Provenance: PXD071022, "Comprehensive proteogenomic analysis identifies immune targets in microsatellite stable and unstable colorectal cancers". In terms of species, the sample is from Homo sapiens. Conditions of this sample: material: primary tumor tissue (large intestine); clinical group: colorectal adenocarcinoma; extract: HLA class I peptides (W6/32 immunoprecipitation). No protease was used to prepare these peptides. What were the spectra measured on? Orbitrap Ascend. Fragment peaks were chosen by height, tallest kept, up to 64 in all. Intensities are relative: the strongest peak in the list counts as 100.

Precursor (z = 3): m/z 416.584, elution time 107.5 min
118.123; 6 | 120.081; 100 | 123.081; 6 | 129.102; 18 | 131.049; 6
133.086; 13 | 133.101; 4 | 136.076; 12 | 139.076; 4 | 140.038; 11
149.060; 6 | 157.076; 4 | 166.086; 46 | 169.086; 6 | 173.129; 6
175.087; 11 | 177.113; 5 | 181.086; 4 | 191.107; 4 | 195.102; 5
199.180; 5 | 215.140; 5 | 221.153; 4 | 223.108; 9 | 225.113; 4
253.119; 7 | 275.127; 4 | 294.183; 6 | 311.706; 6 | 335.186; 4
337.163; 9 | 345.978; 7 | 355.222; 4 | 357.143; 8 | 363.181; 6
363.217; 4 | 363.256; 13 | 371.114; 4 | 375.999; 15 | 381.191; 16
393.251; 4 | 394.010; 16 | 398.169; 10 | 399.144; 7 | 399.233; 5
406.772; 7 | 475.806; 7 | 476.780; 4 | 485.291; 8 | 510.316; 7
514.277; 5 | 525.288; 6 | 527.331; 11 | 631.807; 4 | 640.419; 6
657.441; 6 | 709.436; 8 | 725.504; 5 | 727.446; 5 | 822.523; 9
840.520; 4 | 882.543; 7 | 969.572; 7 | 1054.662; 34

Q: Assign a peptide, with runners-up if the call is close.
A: RELKLLESIF (99%)

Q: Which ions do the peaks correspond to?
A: 166.086: y1, 399.233: b3, 527.331: b4, 640.419: b5, 882.543: b7, 969.572: b8, 485.291: b8^2, 311.706: b5-H2O^2, 476.780: b8-NH3^2, 120.081: immonium F

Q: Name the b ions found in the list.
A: b3, b4, b5, b7 and b8.

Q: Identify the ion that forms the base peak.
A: What appears at m/z 120.081 is immonium F, namely the immonium ion of phenylalanine.

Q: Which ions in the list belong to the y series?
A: y1.